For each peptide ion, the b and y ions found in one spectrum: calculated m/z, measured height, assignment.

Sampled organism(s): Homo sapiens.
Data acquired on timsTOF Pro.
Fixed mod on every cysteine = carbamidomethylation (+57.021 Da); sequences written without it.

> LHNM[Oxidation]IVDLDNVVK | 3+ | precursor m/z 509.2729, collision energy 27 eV
246.181 45 y2
365.193 62 b3
459.293 34 y4
512.229 100 b4
574.320 50 y5
625.313 19 b5
687.404 29 y6
724.381 44 b6
802.430 63 y7
839.408 53 b7
901.499 25 y8
1067.519 23 b9

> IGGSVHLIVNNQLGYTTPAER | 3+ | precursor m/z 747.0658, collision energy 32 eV
389.235 65 b8++
472.251 62 y4
551.294 69 b6
552.812 82 b11++
664.378 41 b7
673.383 81 b13++
674.347 100 y6
701.894 85 b14++
731.868 71 y13++
777.462 63 b8
837.410 96 y7
876.530 50 b9
894.432 41 y8
1007.516 82 y9

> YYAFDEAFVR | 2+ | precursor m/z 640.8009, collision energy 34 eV
274.187 54 y2
327.134 100 b2
398.171 55 b3
492.293 33 y4
621.336 82 y5
736.362 75 y6
883.431 47 y7
954.468 72 y8
1117.531 59 y9

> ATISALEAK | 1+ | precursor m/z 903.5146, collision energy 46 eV
286.176 96 b3
373.208 100 b4
444.245 84 b5
531.314 56 y5
557.329 58 b6
686.372 48 b7

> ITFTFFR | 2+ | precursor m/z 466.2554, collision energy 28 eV
469.256 23 y3
570.303 28 y4
717.372 42 y5
757.392 31 b6
818.420 100 y6

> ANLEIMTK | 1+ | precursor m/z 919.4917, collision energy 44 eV
299.171 77 b3
379.201 57 y3
428.214 85 b4
492.285 100 y4
541.298 71 b5
621.328 43 y5
672.339 88 b6
773.386 65 b7

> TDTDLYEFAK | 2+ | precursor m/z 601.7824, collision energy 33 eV
365.218 56 y3
494.261 72 y4
657.324 100 y5
770.408 24 y6
838.346 12 b7
885.435 48 y7
986.483 50 y8
1056.452 23 b9
1101.510 72 y9

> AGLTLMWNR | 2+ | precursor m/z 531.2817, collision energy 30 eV
242.150 3 b3
289.162 4 y2
343.198 10 b4
456.282 4 b5
475.241 23 y3
587.322 2 b6
606.282 48 y4
719.366 65 y5
773.401 2 b7
820.413 100 y6
933.497 7 y7
990.519 6 y8

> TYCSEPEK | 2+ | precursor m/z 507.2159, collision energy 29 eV
373.208 58 y3
425.149 27 b3
502.251 25 y4
589.283 52 y5
749.313 100 y6
912.377 37 y7

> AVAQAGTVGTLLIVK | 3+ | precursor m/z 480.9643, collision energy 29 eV
359.265 86 y3
370.208 100 b4
441.246 72 b5
472.349 80 y4
585.433 50 y5
599.315 43 b7
685.424 61 y14++
686.481 26 y6
743.503 74 y7
842.571 61 y8
1000.640 48 y10
1071.677 44 y11